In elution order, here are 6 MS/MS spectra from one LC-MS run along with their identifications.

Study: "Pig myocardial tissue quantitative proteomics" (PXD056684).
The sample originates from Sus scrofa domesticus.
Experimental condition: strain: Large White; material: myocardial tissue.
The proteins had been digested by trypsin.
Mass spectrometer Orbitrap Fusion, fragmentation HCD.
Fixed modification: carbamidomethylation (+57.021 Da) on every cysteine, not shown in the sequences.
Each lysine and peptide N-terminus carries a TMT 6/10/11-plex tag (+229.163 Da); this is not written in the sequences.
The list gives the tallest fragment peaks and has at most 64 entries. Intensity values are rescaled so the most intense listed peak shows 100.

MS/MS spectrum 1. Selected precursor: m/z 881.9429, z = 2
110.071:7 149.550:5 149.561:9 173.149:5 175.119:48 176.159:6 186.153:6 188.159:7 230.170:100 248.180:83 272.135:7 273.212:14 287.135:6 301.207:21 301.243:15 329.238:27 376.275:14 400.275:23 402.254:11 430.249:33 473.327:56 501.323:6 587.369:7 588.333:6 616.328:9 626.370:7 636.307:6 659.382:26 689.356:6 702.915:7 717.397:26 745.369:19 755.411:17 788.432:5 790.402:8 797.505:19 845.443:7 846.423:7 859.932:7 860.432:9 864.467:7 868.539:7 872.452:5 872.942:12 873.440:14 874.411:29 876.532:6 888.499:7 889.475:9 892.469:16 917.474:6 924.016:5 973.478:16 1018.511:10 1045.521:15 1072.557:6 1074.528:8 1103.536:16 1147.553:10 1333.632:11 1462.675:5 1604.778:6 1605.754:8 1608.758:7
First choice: AEWEEVTNTAVER
Conf.: firm, 99%
Peak assignments:
y1: 175.119
y6: 689.356
y7: 790.402
y8: 889.475
y9: 1018.511
y10: 1147.553
y11: 1333.632
y12: 1462.675
b1: 301.207
b2: 430.249
b3: 616.328
b4: 745.369
b5: 874.411
b6: 973.478
b7: 1074.528
y2-17: 287.135
y8-17: 872.452
a1: 273.212
a2: 402.254
a3: 588.333
precursor-18^2: 872.942
cleaved tag: 230.170
precursor-18^2 isotope: 873.440

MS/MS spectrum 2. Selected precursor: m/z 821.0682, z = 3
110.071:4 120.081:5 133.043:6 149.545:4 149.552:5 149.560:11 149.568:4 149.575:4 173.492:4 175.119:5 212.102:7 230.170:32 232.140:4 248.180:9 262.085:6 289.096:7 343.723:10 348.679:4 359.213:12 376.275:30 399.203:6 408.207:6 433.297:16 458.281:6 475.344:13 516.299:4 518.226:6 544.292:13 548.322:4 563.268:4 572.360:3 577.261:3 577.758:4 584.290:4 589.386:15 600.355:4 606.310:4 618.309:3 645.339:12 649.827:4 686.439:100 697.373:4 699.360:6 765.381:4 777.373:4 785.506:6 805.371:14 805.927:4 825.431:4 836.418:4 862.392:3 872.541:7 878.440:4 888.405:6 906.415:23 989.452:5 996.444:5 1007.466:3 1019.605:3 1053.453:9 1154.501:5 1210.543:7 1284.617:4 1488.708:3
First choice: EGQTCTM[+15.9949]TCQFSVPNVK
Conf.: firm, 99%
Peak assignments:
y1: 376.275
y2: 475.344
y3: 589.386
y4: 686.439
y4^2: 343.723
y5: 785.506
y6: 872.541
y7: 1019.605
b1: 359.213
b3: 544.292
b4: 645.339
b5: 805.371
b6: 906.415
b7: 1053.453
b8: 1154.501
y3-17: 572.360
b6-18: 888.405
b7-64: 989.452
a3: 516.299
a5: 777.373
internal-PN: 212.102
internal-TC: 262.085
internal-CQ: 289.096
imm. F: 120.081
imm. C(cam): 133.043
cleaved tag: 230.170

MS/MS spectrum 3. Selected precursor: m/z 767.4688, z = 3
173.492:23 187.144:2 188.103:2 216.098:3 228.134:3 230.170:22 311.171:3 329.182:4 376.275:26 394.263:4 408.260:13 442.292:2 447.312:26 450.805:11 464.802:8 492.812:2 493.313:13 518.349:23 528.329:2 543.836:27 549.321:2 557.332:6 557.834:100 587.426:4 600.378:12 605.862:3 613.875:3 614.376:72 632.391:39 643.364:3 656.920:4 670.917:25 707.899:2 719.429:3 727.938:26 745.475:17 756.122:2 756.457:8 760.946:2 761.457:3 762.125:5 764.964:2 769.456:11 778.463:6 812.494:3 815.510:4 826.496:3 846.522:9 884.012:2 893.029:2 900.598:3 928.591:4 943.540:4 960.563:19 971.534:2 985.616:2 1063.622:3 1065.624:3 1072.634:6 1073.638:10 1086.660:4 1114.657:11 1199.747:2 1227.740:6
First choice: KNNLGELINTLNAAK
Conf.: firm, 99%
Peak assignments:
y1: 376.275
y2: 447.312
y3: 518.349
y4: 632.391
y5: 745.475
y6: 846.522
y7: 960.563
b1: 587.426
b3: 815.510
b3^2: 408.260
b4: 928.591
b4^2: 464.802
b5: 985.616
b5^2: 493.313
b6: 1114.657
b6^2: 557.834
b7: 1227.740
b7^2: 614.376
b8^2: 670.917
b9^2: 727.938
b10^2: 778.463
y7-17: 943.540
b6-17^2: 549.321
b7-17^2: 605.862
b9-17^2: 719.429
b10-18^2: 769.456
b11-17^2: 826.496
a4: 900.598
a6: 1086.660
a7: 1199.747
precursor-18^3: 761.457
internal-NT-28: 188.103
internal-NT: 216.098
internal-NL: 228.134
internal-INT-18: 311.171
internal-INT: 329.182
cleaved tag: 230.170

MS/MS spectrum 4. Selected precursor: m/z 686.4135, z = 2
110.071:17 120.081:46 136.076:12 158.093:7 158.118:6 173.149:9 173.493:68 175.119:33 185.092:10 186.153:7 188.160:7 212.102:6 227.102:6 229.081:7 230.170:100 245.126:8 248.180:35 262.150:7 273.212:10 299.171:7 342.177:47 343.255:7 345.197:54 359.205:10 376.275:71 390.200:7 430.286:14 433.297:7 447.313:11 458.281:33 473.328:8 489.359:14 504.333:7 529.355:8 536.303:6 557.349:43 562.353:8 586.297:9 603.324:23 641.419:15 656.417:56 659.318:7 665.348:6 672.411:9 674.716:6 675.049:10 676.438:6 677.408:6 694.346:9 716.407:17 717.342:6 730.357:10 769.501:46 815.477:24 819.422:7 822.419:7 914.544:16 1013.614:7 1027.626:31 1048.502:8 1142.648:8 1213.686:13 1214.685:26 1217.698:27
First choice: DLVVLPFPSR
Conf.: firm, 99%
Peak assignments:
y1: 175.119
y2: 262.150
y3: 359.205
y5: 603.324
y6: 716.407
y7: 815.477
y8: 914.544
y9: 1027.626
b1: 345.197
b2: 458.281
b3: 557.349
b4: 656.417
b5: 769.501
b7: 1013.614
y1-17: 158.093
y2-17: 245.126
y3-17: 342.177
y5-17: 586.297
a2: 430.286
a3: 529.355
precursor-18^2: 677.408
internal-PS: 185.092
imm. F: 120.081
cleaved tag: 230.170

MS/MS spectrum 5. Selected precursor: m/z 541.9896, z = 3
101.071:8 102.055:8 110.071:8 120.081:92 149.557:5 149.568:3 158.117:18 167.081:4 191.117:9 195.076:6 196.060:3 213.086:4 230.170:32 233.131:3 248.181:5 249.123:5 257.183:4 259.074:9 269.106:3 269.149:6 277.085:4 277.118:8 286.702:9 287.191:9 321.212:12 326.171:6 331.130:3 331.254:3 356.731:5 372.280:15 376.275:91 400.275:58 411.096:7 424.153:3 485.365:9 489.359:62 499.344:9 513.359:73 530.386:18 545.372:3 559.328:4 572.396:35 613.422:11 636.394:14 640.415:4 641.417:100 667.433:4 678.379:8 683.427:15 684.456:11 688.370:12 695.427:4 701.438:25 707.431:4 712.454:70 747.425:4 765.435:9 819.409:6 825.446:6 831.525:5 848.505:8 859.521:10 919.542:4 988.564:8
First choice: GLLQAFEM[+15.9949]LK
Conf.: firm, 99%
Peak assignments:
y1: 376.275
y2: 489.359
y3: 636.394
y4: 765.435
b1: 287.191
b2: 400.275
b3: 513.359
b4: 641.417
b5: 712.454
b6: 859.521
b7: 988.564
y3-64: 572.396
y4-64: 701.438
y4-18: 747.425
y5-64: 848.505
y6-64: 919.542
b5-17: 695.427
a2: 372.280
a3: 485.365
a4: 613.422
a5: 684.456
a6: 831.525
internal-FE-28: 249.123
internal-EM[+15.9949]-18: 259.074
internal-EM[+15.9949]: 277.085
internal-FE: 277.118
internal-FEM[+15.9949]: 424.153
imm. Q: 101.071
imm. E: 102.055
imm. F: 120.081
cleaved tag: 230.170

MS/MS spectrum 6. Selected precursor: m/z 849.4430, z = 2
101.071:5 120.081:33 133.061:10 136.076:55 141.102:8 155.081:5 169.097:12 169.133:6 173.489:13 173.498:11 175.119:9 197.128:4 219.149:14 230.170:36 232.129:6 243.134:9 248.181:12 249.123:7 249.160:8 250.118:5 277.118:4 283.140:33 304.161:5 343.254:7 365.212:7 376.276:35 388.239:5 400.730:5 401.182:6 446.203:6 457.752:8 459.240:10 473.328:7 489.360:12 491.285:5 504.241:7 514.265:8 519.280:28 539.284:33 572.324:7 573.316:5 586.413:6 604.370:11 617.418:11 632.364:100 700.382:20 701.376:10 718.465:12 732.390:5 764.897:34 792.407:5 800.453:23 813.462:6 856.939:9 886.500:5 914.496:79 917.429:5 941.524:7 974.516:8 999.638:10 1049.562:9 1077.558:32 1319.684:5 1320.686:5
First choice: TGMLPANYIEFVN
Conf.: firm, 99%
Peak assignments:
y1: 133.061
y2: 232.129
b2: 388.239
b3: 519.280
b4: 632.364
b6: 800.453
b7: 914.496
b8: 1077.558
b10: 1319.684
a3: 491.285
a4: 604.370
a7: 886.500
a8: 1049.562
internal-PA-28: 141.102
internal-PA: 169.097
internal-IE: 243.134
internal-EF-28: 249.123
internal-EF: 277.118
internal-PAN: 283.140
internal-PANY: 446.203
imm. F: 120.081
imm. Y: 136.076
cleaved tag: 230.170
b10 isotope: 1320.686